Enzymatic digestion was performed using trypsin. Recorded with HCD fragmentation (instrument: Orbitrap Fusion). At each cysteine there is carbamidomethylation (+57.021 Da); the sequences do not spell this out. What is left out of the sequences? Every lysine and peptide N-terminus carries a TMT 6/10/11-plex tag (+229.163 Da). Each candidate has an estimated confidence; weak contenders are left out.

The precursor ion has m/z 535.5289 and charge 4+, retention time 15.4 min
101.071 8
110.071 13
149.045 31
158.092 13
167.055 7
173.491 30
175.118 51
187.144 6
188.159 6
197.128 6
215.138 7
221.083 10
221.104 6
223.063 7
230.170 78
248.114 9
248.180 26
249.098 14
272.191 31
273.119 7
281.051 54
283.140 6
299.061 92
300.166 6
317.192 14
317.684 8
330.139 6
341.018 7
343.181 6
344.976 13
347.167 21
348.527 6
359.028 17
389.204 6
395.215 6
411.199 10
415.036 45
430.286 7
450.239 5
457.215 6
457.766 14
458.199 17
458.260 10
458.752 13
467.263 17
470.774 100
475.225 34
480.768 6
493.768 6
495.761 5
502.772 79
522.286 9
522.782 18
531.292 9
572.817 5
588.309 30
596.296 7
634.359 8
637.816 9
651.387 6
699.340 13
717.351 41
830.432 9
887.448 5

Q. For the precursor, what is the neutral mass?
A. 2138.086 Da, calculated as (m/z − 1.00728) × 4.

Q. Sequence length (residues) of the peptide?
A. A total of 16 residues.

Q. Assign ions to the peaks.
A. y(1) +R = 175.118 | y(3) +GD = 347.167 | y(4) +Q = 475.225 | y(5) +I = 588.309 | y(6) +E = 717.351 | y(7) +L = 830.432 | b(3) +QHR = 651.387 | b(6)++ +PGQ = 467.263 | b(7)++ +Q = 531.292 | y(1)-NH3 = 158.092 | y(2)-NH3 = 273.119 | y(3)-NH3 = 330.139 | y(4)-H2O = 457.215 | y(4)-NH3 = 458.199 | y(6)-H2O = 699.340 | b(3)-NH3 = 634.359 | b(3)-H2O++ = 317.192 | b(3)-NH3++ = 317.684 | b(6)-H2O++ = 458.260 | b(6)-NH3++ = 458.752 | b(7)-H2O++ = 522.286 | b(7)-NH3++ = 522.782 | b(8)-NH3++ = 596.296 | int. PGQ = 283.140 | int. PGQQ = 411.199 | immonium Q = 101.071 | immonium H = 110.071 | tag ion = 230.170

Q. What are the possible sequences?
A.
1) QHRPGQQM[Oxidation]TLEIQGDR [0.99]

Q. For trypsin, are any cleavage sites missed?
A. No.

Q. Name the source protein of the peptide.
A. Complement C3 (A0A480RHT1), residues 572 to 587; it is shared, with other genes numbering 2.